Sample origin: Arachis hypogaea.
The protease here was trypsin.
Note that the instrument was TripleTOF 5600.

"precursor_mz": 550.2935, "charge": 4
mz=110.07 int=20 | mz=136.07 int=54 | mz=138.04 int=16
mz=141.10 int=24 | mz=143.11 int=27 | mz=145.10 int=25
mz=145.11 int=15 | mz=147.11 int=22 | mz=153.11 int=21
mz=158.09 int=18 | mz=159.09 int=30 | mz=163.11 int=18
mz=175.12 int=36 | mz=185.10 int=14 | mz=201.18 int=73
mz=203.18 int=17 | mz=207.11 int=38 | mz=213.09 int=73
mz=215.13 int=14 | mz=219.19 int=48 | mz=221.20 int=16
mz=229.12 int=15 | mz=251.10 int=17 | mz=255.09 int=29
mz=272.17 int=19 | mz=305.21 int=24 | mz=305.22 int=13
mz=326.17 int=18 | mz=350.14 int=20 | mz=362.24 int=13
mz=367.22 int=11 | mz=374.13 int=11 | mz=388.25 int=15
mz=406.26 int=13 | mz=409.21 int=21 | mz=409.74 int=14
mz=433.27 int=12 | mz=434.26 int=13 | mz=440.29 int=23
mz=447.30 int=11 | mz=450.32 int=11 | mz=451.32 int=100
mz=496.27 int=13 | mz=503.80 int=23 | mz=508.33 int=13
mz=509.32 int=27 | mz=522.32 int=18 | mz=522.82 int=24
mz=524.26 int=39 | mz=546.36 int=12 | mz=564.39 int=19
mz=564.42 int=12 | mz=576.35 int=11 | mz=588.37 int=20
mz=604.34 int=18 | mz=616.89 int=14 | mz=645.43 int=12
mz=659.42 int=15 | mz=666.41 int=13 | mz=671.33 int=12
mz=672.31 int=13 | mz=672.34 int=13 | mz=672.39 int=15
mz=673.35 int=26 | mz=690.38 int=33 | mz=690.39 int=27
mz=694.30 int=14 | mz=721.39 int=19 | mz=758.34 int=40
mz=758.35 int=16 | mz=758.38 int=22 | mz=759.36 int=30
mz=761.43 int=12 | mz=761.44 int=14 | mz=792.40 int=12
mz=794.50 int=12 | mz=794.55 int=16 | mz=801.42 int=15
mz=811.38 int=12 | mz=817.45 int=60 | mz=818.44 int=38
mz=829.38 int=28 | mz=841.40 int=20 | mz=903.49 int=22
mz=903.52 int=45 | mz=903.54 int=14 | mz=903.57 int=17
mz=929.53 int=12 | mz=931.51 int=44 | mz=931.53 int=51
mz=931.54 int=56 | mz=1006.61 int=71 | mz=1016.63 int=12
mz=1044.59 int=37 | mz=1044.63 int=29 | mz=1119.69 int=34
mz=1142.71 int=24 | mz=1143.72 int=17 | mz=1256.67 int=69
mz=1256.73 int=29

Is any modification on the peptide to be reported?
Yes, as follows: an iTRAQ 8-plex tag on the N-terminus.

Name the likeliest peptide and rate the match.
(itraq8)-RNDAGLLPDLASFDSFR (near certain)

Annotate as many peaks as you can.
{"158.09": "y1-NH3", "175.12": "y1", "522.82": "b7^2+", "524.26": "y4", "671.33": "y5", "672.39": "b3-H2O", "673.35": "b3-NH3", "690.38": "b3", "758.35": "y6", "761.43": "b4", "801.42": "b5-NH3", "811.38": "y7-H2O", "818.44": "b5", "829.38": "y7", "903.54": "a6", "931.53": "b6", "1044.59": "b7", "1256.67": "b9"}

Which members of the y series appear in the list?
y1, y4, y5, y6 and y7.

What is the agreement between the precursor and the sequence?
We calculate m/z 550.2931, so the error is +0.7 ppm.

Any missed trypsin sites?
Missed sites: 1, after R1.